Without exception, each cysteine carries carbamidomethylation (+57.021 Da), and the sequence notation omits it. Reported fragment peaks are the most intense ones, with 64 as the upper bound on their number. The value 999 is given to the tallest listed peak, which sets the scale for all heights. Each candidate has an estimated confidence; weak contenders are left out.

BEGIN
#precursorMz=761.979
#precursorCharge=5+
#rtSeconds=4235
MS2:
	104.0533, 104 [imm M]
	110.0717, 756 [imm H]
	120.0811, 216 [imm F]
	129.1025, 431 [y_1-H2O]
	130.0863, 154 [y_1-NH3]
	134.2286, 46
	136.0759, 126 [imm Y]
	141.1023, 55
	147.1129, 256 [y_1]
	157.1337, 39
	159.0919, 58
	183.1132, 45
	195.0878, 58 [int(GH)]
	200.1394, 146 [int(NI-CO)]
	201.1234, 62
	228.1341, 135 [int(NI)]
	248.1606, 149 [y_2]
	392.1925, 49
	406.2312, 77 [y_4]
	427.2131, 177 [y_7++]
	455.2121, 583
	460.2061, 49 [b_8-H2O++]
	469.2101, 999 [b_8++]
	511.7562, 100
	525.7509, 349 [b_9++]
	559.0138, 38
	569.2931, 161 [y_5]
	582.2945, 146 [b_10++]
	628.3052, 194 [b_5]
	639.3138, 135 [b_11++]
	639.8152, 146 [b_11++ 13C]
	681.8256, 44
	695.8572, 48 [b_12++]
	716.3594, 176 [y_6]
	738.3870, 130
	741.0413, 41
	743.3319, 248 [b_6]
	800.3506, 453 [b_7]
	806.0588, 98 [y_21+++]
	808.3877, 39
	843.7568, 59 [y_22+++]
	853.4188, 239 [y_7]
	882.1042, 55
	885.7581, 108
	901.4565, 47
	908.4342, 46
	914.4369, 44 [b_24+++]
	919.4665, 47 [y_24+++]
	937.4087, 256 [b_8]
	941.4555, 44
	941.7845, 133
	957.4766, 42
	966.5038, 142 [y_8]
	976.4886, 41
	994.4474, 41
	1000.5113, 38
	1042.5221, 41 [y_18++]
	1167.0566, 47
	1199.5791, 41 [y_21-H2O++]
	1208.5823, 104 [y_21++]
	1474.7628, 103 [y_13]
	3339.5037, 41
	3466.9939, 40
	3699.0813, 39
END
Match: ERNIDDGHIININSMCGHRVPPQSVIHFYSATK 99%
Backbone bonds with an ion: 18 of 32
Source protein: Dehydrogenase/reductase SDR family member 11 (Dhrs11, Q3U0B3)
Organism: Mus musculus

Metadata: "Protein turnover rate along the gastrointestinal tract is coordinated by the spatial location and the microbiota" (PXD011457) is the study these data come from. Derived from Mus musculus. The sample: fraction: SAX fraction pH 3. Enzymatic digestion was performed using trypsin. MS2 fragmentation method: HCD.